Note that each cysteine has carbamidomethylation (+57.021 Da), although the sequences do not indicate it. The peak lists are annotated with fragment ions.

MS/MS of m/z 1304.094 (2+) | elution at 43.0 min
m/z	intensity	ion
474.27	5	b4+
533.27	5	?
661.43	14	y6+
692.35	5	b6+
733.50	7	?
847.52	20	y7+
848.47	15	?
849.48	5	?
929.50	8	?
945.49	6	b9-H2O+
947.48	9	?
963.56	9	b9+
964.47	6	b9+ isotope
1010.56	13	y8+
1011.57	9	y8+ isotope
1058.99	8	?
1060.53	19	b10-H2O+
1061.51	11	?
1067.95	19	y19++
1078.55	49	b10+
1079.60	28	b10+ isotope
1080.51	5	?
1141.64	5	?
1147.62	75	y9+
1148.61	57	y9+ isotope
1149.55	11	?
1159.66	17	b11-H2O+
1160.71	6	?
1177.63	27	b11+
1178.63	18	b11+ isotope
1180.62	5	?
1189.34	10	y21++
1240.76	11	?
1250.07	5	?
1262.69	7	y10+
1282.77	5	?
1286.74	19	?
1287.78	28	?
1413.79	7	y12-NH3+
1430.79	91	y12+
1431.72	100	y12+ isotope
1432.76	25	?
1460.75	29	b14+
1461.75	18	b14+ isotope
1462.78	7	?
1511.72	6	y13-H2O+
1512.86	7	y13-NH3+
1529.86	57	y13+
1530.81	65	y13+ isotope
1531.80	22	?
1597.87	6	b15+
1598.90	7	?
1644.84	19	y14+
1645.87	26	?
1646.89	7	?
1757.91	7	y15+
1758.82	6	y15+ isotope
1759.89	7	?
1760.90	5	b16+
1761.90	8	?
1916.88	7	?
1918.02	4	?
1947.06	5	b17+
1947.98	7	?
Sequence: TEKDSMGTIDVPADHYWGAQTER
Match probability: 0.99
Runners-up: none
Formula: C111H167N31O40S | Explained intensity: 74% | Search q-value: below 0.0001 | From protein: Fumarate hydratase class II (fumC, U1FE75) | Location: 6-28 | Taxon: Cutibacterium granulosum | Order not fixed by the main ion series: T1-E2, K3-D4, S5-M6, G7-T8, P12-A13, G18-R23

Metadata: The sample was taken from Cutibacterium granulosum DSM 20700. Protein digestion was performed with trypsin. MS/MS on Orbitrap Fusion Lumos, fragmentation by CID. Fragment m/z values are accurate only to about 0.5.